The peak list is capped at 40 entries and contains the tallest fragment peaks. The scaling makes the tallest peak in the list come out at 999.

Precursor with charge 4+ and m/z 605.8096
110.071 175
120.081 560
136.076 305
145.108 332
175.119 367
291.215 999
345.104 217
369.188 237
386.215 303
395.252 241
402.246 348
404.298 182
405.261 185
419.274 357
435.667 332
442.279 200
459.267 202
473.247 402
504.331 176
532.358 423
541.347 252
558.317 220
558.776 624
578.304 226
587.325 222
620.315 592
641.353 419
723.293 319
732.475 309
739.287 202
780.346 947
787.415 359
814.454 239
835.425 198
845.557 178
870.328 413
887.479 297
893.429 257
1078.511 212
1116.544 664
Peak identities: 175.119 (y1); 386.215 (y3); 473.247 (y4); 620.315 (y5); 780.346 (y6); 893.429 (y7); 1078.511 (y9); 395.252 (b2); 558.317 (b3); 887.479 (b6); 1116.544 (b9); 558.776 (b9 2+); 369.188 (y3-NH3); 641.353 (b4-H2O); 345.104 (int(DGGD)); 110.071 (immonium H); 120.081 (immonium F); 136.076 (immonium Y); 145.108 (intact tag)
Possible sequences:
#1 [iTRAQ4plex]-HLYTLDGGDIINALC[Carbamidomethyl]FSPNR (confidence 99%)
Formula: C104[13C]3H166N29[15N]O32S
Calculated mass: 2419.2076 Da
Bonds covered: 11 of 19
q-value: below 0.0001
Taxon: Mus musculus
Measured neutral mass: 2419.209 Da
Order not fixed by the main ion series: H1-L2, T4-D6, G7-D9, N12-A13, P18-N19

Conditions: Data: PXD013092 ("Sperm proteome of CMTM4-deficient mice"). In terms of species, the sample is from Mus musculus. Sample details: material: sperm; itraq mix: Cmtm4 knockout and wild type. Protein cleavage by trypsin. MS instrument: Q Exactive.